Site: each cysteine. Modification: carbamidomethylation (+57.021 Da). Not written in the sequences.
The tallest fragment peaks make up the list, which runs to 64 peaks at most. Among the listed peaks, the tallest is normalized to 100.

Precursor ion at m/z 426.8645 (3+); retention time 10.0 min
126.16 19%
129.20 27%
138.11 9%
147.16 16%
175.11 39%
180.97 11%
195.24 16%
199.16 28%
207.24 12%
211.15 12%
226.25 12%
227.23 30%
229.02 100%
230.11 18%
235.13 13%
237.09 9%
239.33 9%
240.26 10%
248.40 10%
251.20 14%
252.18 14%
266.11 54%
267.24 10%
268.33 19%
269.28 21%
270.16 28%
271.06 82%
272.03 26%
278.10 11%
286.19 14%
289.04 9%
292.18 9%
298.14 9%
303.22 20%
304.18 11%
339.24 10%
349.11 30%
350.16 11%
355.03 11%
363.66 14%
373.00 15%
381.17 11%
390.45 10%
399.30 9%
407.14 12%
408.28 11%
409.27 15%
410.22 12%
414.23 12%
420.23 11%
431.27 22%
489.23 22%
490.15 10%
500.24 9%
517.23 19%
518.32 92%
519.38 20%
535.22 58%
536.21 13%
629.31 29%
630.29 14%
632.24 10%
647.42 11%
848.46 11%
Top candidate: AGHPGDPESQQR
Confidence in the match: very strong
Formula: C51H79N19O20 | Calculated monoisotopic mass: 1277.5749 Da | Intensity explained: 40% | Cleavages seen: 9 of 11 | Source protein: Talin-1 (TLN1, Q9Y490) | Residues: 1173-1184 | Protein's organism: Homo sapiens | Neutral mass: 1277.572 Da
Peak annotations: 518.32 = y4+, 535.22 = b6+, 266.11 = b3+, 175.11 = y1+, 629.31 = y5-H2O+, 129.20 = b2+, 431.27 = y3+, 303.22 = y2+, 519.38 = y4+ isotope, 517.23 = b6-H2O+, 268.33 = b6++, 373.00 = y6++, 286.19 = y2-NH3+, 536.21 = b6+ isotope, 414.23 = y3-NH3+, 647.42 = y5+, 420.23 = b5+, 848.46 = b9+, 381.17 = b8++, 632.24 = b7+, 500.24 = y4-H2O+

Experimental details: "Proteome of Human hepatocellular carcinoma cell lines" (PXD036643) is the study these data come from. Sample source (organism): Homo sapiens. Sample conditions: run type: fraction series; strain: HCCLM3; material: cultured cells; health: hepatocellular carcinoma; medium: DMEM with 10% fetal bovine serum; extract: whole-cell lysate tryptic peptides, high-pH reversed-phase fractionated; fraction: 1. Digestion protease: trypsin. Instrument: Q Exactive HF (fragmentation by HCD). Low-resolution MS/MS; allow 0.5 m/z on fragment masses.